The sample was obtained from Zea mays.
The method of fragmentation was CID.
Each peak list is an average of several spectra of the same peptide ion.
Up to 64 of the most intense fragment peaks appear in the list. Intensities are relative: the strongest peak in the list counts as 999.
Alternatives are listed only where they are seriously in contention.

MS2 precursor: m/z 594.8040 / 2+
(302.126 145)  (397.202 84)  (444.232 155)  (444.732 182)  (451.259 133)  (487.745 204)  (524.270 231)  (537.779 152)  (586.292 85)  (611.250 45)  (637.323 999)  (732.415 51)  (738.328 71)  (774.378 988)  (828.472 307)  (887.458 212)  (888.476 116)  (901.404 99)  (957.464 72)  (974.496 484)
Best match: DVSLHGEYLR (confidence 0.99)
Mods: none | Formula: C52H81N15O17 | Monoisotopic mass: 1187.5935 Da | Cleavages seen: 6 of 9 | Order not shown by the fragments: D1-V2, G6-E7, L9-R10
Fragment annotation: 637.323 (y5+), 774.378 (y6+), 974.496 (y8+), 887.458 (y7+), 487.745 (y8++), 444.232 (y7++), 302.126 (b3+), 451.259 (y3+), 888.476 (y7+ M+1), 901.404 (b8+), 586.292 (parent-NH3++), 397.202 (b4-H2O+), 957.464 (y8-NH3+), 738.328 (b7+)